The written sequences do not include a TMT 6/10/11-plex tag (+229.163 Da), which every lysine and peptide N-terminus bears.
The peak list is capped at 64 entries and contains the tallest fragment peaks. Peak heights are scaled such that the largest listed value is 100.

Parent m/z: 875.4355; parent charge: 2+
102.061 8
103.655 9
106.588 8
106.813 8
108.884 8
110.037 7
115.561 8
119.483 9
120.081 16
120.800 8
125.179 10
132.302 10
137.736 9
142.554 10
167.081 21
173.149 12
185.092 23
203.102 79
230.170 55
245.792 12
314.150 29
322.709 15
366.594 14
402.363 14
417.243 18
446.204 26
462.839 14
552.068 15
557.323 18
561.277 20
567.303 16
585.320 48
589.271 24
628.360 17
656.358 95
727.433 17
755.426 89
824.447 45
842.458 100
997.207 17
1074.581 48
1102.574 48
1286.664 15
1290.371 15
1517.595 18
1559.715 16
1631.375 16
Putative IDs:
1. GGPGSAVSPYPSFNPS - 90%
Modified residues: only the fixed ones
Chemical formula: C76[13C]4H117N18[15N]O25
Calculated mass: 1748.8573 Da
Precursor error: -0.5 ppm
Matched intensity: 64%
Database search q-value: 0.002
Neutral mass: 1748.856 Da
Stretches of unproven order: G1-S5, P9-Y10, P11-S12, F13-N14, P15-S16
Marked peaks:
842.458 → b8
656.358 → b6
755.426 → b7
203.102 → y2
230.170 → cleaved tag
1102.574 → b10
1074.581 → a10
585.320 → b5
824.447 → b8-H2O
446.204 → y4-H2O
185.092 → y2-H2O
557.323 → a5
628.360 → a6
727.433 → a7
120.081 → imm. F
1286.664 → b12

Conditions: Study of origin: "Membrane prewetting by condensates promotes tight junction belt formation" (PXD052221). The material is from Canis lupus familiaris. Sample details: strain: MDCK-II. For digestion, trypsin was used. Data acquired on Orbitrap Fusion Lumos.